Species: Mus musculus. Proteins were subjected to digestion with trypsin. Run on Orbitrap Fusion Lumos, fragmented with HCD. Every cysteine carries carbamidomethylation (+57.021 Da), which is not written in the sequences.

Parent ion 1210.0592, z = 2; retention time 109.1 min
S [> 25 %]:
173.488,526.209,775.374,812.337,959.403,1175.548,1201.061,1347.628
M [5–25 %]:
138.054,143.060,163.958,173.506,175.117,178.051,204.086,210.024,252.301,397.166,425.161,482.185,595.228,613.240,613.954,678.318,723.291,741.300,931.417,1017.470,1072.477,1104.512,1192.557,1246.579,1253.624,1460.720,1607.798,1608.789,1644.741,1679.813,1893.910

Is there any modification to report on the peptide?
Yes, it carries acetylation on the N-terminus.

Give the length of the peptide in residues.
22 residues in total.

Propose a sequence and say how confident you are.
(+42.01)-MNHTSQAFITAASGGQPPNYER
ID confidence: 99%
Close rivals: none

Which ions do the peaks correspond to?
y6 = 775.37, b7 = 812.34, y13 = 1347.63, b8 = 959.40, b4 = 526.21, precursor-H2O++ = 1201.06, y11 = 1175.55, b6 = 741.30, b9 = 1072.48, y12 = 1246.58, b6-H2O = 723.29, b3 = 425.16, b16 = 1644.74, y10 = 1104.51, b5 = 613.24, y5 = 678.32, y15 isotope = 1608.79, b5-H2O = 595.23, y18 = 1893.91, y14 = 1460.72, y9 = 1017.47, a3 = 397.17, y15 = 1607.80, y1 = 175.12

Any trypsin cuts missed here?
There are none.

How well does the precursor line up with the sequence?
Error +0.7 ppm vs. calculated m/z 1210.0584.